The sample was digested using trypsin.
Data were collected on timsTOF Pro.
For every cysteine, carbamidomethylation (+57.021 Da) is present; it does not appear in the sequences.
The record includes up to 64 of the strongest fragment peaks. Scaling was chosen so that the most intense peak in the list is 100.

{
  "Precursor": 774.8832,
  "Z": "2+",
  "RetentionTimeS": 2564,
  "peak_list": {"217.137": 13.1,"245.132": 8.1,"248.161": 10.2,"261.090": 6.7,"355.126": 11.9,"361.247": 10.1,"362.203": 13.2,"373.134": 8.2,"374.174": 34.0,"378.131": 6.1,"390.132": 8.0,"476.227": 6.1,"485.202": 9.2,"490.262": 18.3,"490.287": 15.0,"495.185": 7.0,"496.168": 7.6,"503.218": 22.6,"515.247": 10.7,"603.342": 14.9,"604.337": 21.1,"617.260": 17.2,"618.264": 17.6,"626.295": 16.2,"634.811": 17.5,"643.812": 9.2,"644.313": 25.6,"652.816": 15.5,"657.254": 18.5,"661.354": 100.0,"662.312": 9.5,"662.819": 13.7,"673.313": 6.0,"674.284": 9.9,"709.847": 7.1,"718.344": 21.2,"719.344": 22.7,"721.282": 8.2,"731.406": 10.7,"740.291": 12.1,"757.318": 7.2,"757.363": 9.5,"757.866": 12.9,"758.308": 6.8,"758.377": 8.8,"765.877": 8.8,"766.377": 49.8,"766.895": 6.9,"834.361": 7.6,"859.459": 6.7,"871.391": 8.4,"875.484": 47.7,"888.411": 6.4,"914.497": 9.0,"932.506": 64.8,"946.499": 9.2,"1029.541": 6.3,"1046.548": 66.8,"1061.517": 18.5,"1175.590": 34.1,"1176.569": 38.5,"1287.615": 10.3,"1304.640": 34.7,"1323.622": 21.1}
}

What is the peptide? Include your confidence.
LMEENGTLGNELTK
Match confidence: very high

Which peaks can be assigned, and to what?
217.137,a2
245.132,b2
248.161,y2
261.090,internal ME
355.126,internal EEN-18
361.247,y3
373.134,internal EEN
374.174,b3
390.132,internal MEE
485.202,b4-18
490.287,y4
503.218,b4
604.337,y5
617.260,b5
643.812,y12-18^2
652.816,y12^2
657.254,b6-17
661.354,y6
674.284,b6
718.344,y13^2
757.318,b7-18
758.308,b7-17
765.877,parent-18^2
766.377,parent-17^2
871.391,b8-17
875.484,y8
888.411,b8
914.497,y9-18
932.506,y9
1046.548,y10
1175.590,y11
1287.615,y12-17
1304.640,y12

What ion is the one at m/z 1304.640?
At m/z 1304.640 the ion is y12, which denotes the last 12 residues (EENGTLGNELTK), charge 1+.